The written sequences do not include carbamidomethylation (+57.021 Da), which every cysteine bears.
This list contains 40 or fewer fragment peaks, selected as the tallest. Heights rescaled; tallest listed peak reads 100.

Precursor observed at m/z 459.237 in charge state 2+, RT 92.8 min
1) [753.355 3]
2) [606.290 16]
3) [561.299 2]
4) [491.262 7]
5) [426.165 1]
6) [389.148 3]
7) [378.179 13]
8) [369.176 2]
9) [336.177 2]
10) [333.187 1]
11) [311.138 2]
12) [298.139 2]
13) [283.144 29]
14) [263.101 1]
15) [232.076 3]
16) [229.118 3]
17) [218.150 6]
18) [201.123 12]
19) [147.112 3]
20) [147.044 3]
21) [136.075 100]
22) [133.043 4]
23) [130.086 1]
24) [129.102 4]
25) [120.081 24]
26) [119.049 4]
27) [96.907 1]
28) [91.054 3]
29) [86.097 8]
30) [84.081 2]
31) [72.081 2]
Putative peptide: DLQDLTGR
Est. probability: 90%
Close rivals: none found
Mods: none | Matched intensity: 11% | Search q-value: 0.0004 | Neutral mass: 916.459 Da
What each peak is:
1) [753.355 3] unassigned
2) [606.290 16] unassigned
3) [561.299 2] y5
4) [491.262 7] unassigned
5) [426.165 1] unassigned
6) [389.148 3] unassigned
7) [378.179 13] unassigned
8) [369.176 2] unassigned
9) [336.177 2] y6-H2O^2
10) [333.187 1] y3
11) [311.138 2] unassigned
12) [298.139 2] unassigned
13) [283.144 29] unassigned
14) [263.101 1] unassigned
15) [232.076 3] unassigned
16) [229.118 3] b2
17) [218.150 6] unassigned
18) [201.123 12] a2
19) [147.112 3] unassigned
20) [147.044 3] unassigned
21) [136.075 100] unassigned
22) [133.043 4] unassigned
23) [130.086 1] unassigned
24) [129.102 4] unassigned
25) [120.081 24] unassigned
26) [119.049 4] unassigned
27) [96.907 1] unassigned
28) [91.054 3] unassigned
29) [86.097 8] L/I immonium
30) [84.081 2] unassigned
31) [72.081 2] unassigned
Probable co-eluting peptide: YFDICAK, charge 2, m/z 458.72; its peaks: 147.112 is y1, 218.150 is y2, 311.138 is b2, 378.179 is y3, 426.165 is b3, 491.262 is y4, 606.290 is y5, 753.355 is y6

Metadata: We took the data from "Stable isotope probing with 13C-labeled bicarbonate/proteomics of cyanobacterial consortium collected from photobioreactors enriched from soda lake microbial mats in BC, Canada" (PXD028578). Conditions of this sample: organism: cyanobacterial consortium (Candidatus Phormidium alkaliphilum with heterotrophic bacteria); material: cell pellet; treatment: 13C-bicarbonate (2% 13C); setting: stirred photobioreactor, 16:8 h light:dark. Protein cleavage by trypsin. Instrument: Q Exactive; fragmentation: HCD.